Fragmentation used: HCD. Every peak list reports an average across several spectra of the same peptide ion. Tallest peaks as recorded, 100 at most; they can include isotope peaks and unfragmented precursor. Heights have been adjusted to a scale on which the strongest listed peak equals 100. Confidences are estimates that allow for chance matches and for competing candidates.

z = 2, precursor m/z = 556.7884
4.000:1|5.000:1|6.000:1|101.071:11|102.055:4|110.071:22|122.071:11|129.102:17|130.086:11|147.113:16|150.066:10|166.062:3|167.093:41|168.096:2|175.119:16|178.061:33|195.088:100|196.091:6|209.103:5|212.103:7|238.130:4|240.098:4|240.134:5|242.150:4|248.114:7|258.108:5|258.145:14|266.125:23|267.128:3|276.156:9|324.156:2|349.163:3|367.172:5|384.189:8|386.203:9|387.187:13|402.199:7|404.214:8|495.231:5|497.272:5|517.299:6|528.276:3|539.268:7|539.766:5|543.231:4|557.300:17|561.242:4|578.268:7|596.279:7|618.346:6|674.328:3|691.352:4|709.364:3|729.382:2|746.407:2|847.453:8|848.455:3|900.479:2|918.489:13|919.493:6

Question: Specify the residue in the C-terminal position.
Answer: Lysine, symbol K.

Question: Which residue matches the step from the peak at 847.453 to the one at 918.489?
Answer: Between the peaks lies a gap of 71.036, matching alanine (A), for which the residue mass is 71.037.

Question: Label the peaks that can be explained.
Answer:
ion	m/z
y1 +K	147.113
y2 +E	276.156
y3 +Q	404.214
y4 +L	517.299
y5 +T	618.346
y6 +Q	746.407
y7 +T	847.453
y8 +A	918.489
y9(2+) +H	528.276
b2 +GH	195.088
b3 +A	266.125
b4 +T	367.172
b5 +Q	495.231
b6 +T	596.279
b7 +L	709.364
y1-H2O	129.102
y1-NH3	130.086
y2-H2O	258.145
y3-H2O	386.203
y3-NH3	387.187
y6-NH3	729.382
y8-H2O	900.479
b4-H2O	349.163
b6-H2O	578.268
b7-H2O	691.352
a2	167.093
a3	238.130
internal-HA	209.103
internal-QE-H2O	240.098
internal-LQ	242.150
internal-QE	258.108
internal-ATQT	402.199
immonium Q	101.071
immonium E	102.055
immonium H	110.071
a2 13C	168.096
b2 13C	196.091
b3 13C	267.128
y7 13C	848.455
y8 13C	919.493

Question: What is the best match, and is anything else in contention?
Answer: GHATQTLQEK
Conf.: very strong
Alternative assignments: none in contention

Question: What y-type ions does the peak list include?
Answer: y1, y2, y3, y4, y5, y6, y7, y8 and y9.

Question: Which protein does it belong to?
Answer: Gamma-glutamyl-gamma-aminobutyrate hydrolase PuuD (puuD, P76038), residues 21 to 30.

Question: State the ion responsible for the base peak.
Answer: m/z 195.088 is b2: the first 2 residues (GH), charge 1+.